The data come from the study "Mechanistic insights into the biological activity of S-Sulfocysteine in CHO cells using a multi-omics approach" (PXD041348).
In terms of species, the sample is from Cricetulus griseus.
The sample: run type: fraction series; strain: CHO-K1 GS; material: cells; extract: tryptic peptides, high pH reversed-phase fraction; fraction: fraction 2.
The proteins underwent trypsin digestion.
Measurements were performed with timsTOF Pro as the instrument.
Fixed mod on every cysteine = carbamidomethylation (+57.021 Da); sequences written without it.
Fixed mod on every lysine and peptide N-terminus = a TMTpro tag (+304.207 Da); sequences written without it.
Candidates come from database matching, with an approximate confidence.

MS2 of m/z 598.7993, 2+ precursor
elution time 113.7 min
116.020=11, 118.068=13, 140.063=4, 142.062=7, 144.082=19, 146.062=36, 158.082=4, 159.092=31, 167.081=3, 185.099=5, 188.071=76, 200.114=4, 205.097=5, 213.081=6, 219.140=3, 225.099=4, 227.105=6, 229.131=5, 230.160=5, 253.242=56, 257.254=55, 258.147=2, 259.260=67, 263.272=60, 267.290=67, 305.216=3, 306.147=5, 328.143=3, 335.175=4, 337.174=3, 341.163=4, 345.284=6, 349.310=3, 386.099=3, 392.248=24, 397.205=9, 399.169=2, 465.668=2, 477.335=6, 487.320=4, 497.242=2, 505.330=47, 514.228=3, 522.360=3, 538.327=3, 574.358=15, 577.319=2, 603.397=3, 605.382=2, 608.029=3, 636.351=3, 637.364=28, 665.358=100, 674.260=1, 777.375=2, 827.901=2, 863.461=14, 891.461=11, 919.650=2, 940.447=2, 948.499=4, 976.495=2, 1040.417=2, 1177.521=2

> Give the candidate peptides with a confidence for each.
{"SLCPETW": 0.90}

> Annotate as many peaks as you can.
W immonium 159.092, y1 205.097, whole tag 305.216, y2 306.147, b1 392.248, a2 477.335, b2-H2O 487.320, b2 505.330, y4-H2O 514.228, a3 637.364, b3 665.358, y5-H2O 674.260, a5 863.461, b5 891.461